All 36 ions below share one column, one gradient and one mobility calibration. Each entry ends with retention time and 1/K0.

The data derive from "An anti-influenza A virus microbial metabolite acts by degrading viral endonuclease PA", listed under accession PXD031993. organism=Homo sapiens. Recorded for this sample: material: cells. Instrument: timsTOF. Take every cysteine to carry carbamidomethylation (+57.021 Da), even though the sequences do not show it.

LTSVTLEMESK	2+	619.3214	35.6	0.950
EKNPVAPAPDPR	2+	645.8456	11.0	0.940
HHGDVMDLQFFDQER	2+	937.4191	51.6	1.108
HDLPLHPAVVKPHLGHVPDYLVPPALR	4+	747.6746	57.0	1.021
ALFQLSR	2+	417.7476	41.4	0.780
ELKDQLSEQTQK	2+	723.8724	11.9	0.987
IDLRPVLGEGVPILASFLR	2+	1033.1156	89.6	1.252
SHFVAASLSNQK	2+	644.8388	15.5	0.955
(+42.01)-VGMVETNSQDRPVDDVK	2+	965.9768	29.9	1.194
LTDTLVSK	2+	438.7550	18.9	0.795
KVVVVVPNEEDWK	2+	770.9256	40.3	1.030
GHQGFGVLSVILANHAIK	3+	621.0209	66.2	0.970
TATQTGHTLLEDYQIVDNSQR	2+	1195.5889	46.1	1.289
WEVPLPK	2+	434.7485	50.9	0.793
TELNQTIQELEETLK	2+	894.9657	80.4	1.131
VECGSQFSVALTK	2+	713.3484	38.1	0.992
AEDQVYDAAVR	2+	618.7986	21.5	0.917
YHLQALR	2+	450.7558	17.8	0.820
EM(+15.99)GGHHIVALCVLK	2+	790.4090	31.4	1.066
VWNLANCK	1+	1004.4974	28.7	1.212
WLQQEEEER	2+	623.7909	18.7	0.947
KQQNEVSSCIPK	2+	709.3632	10.8	0.980
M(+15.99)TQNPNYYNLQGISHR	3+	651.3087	30.2	0.901
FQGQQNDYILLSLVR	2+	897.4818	78.4	1.121
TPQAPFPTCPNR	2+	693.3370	29.1	0.951
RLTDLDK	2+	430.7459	9.7	0.805
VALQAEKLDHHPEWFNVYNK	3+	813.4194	43.7	0.965
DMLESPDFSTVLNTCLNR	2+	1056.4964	76.0	1.220
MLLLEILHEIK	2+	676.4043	82.3	1.030
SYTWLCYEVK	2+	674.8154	55.2	0.973
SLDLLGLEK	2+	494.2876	57.9	0.845
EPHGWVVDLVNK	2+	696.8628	47.9	1.009
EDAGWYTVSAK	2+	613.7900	32.7	0.928
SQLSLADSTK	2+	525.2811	18.9	0.880
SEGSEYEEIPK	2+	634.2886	22.2	0.965
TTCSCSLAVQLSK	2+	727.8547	31.9	1.013